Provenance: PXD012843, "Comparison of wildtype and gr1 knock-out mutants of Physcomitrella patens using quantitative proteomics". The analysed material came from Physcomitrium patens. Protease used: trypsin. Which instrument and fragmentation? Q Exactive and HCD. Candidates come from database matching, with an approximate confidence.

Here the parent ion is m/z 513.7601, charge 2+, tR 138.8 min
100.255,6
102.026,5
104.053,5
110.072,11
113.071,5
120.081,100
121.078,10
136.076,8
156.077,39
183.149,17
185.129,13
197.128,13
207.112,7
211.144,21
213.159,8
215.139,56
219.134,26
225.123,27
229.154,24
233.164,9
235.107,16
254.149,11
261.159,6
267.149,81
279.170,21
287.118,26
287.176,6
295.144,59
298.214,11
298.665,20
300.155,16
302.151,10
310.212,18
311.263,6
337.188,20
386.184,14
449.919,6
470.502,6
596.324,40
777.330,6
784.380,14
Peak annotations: 215.139 a2; 596.324 y5; 156.077 y1; 225.123 b2-H2O; 287.118 y2; 298.665 y5++; 310.212 int(PIV); 300.155 b3; 386.184 y3; 784.380 y7; 110.072 Imm-H; 302.151 int(LGM); 104.053 Imm-M
Leading candidate: ELGMPIVMH [confident, 99%]
PTMs: none
Chemical formula: C45H75N11O12S2
Monoisotopic mass: 1025.5038 Da
Explained intensity: 36%
Species: Physcomitrium patens
Precursor neutral mass: 1025.506 Da
Residues whose order the peaks leave open: E1-L2, P5-I6